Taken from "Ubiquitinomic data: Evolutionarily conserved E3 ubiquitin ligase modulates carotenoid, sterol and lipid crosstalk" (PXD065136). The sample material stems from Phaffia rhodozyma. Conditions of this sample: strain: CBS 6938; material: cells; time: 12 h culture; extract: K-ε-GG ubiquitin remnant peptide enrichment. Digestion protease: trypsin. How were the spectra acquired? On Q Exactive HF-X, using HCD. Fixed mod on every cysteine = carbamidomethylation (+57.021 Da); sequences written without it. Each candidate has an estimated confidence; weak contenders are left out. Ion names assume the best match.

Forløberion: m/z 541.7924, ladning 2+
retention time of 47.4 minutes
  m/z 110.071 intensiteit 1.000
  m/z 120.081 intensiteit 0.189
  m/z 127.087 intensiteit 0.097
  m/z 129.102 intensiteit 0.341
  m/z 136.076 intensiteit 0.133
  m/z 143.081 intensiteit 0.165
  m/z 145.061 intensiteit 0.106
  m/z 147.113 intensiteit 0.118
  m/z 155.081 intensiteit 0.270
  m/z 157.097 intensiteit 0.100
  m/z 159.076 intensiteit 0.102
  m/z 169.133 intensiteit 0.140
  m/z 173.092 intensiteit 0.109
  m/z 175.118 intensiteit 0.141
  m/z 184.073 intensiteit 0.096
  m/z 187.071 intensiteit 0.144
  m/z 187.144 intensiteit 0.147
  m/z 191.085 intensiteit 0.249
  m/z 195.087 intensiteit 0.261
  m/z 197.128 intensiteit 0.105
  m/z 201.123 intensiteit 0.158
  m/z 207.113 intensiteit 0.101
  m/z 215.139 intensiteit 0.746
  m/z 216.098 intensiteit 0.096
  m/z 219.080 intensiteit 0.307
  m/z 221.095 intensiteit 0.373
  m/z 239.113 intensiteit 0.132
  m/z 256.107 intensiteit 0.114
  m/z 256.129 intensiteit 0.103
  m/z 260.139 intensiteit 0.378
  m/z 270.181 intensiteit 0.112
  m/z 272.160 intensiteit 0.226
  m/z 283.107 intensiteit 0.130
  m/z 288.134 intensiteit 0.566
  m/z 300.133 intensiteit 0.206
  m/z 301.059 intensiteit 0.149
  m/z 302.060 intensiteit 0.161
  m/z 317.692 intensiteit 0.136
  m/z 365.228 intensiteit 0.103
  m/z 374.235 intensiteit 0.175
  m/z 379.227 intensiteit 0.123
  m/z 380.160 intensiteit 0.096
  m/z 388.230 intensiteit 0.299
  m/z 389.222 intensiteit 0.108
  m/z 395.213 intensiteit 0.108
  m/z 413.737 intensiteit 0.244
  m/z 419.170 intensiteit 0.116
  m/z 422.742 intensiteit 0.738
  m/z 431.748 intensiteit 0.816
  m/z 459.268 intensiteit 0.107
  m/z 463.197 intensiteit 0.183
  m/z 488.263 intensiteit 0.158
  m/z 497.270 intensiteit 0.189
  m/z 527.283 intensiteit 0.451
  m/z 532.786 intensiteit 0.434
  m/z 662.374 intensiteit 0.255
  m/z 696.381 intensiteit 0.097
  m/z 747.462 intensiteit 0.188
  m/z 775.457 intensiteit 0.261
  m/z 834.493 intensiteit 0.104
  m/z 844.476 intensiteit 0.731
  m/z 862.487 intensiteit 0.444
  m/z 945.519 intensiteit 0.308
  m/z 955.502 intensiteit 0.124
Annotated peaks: {"221.095": "y(2) +MA", "844.476": "y(8)", "422.742": "y(8) 2+", "945.519": "y(9) +T", "239.113": "b(2) +HT", "395.213": "b(3) +R", "662.374": "b(6) +PGL", "775.457": "b(7) +L", "388.230": "b(7) 2+", "862.487": "b(8) +S", "431.748": "b(8) 2+", "497.270": "b(9) 2+ +M", "413.737": "y(8)-H2O 2+", "379.227": "b(7)-H2O 2+", "488.263": "b(9)-H2O 2+", "747.462": "a(7)", "834.493": "a(8)", "532.786": "prec-H2O 2+", "127.087": "PG-CO internal", "155.081": "PG internal", "191.085": "SM-CO internal", "201.123": "LS internal", "219.080": "SM internal", "110.071": "Imm-H"}
Top candidate: HTRPGLLSMA
Assignment confidence: 0.99
Elemental formula: C46H79N15O13S
Precursor error: -0.0 ppm
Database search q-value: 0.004
Measured neutral mass: 1081.570 Da
Specificity: one end was not made by the enzyme
Order not fixed by the main ion series: P4-L6